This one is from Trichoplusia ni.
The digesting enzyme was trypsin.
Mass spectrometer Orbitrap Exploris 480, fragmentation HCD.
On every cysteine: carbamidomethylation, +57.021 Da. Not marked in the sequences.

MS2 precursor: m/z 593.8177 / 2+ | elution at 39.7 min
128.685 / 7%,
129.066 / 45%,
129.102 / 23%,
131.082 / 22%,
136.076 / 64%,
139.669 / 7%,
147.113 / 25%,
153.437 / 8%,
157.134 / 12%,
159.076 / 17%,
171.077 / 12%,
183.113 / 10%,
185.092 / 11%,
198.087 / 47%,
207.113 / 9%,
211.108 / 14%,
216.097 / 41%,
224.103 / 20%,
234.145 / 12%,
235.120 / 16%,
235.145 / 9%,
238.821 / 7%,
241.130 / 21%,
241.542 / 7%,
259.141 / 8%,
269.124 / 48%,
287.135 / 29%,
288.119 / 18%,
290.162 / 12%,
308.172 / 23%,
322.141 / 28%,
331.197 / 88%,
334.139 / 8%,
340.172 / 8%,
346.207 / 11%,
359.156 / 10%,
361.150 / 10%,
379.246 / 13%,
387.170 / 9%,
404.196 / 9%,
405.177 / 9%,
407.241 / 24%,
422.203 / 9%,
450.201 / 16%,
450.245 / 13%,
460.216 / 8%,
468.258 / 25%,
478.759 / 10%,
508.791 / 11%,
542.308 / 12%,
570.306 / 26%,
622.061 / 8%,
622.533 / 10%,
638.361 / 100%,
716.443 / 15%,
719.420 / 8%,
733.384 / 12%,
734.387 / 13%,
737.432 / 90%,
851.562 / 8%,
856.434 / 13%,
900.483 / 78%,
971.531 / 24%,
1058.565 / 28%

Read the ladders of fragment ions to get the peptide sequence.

Neutral mass 1185.621 Da (precursor m/z 593.8177, 2+).

From the C-terminus, the y series, with water plus one proton (19.018) as its origin:
y1 147.113: +128.095 = K
y2 234.145: +87.032 = S
y3 331.197: +97.052 = P
y4 468.258: +137.061 = H
y6 638.361: +170.103 = a gap consistent with A + V, or G + L/I
y7 737.432: +99.071 = V
y9 971.531: +234.099 = a gap consistent with A + Y, or F + S, or H + P
y10 1058.565: +87.034 = S
From the final y ion to the whole peptide (MH+): 128.06 = a gap consistent with Q, or A + G

Reading the b ions from the N-terminus, with a proton (1.007) as the start:
b? 129.066: +128.059 = a gap consistent with Q, or A + G
b? 216.097: +87.031 = S
b? 287.135: +71.038 = A
b? 450.201: +163.066 = Y
b? 856.434: +406.233 = a stretch that the mass alone does not identify
Remainder from the last b ion to MH+ minus water: 312.18 = perhaps R + R

Reading, N- to C-terminus: <gap 128.059>SAYV<gap 170.103>HPSK (unresolved stretches are given as masses).

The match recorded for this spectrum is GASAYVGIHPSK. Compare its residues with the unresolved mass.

128.059 Da is GA, whose residues add up to 128.059.
170.103 Da is GI, whose residues add up to 170.106.
Total: 1185.614 Da calculated, 1185.621 Da from the precursor.

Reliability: very likely
Fragment annotation: 147.113: y1; 234.145: y2; 331.197: y3; 468.258: y4; 638.361: y6; 737.432: y7; 971.531: y9; 1058.565: y10; 129.066: b2; 216.097: b3; 287.135: b4; 450.201: b5; 856.434: b9; 129.102: y1-H2O; 450.245: y4-H2O; 719.420: y7-H2O; 198.087: b3-H2O; 269.124: b4-H2O; 259.141: a4; 422.203: a5; 131.082: int. AS-CO; 159.076: int. AS; 185.092: int. PS; 235.120: int. HP; 308.172: int. GIH; 322.141: int. SAY; 407.241: int. VGIH; 136.076: imm Y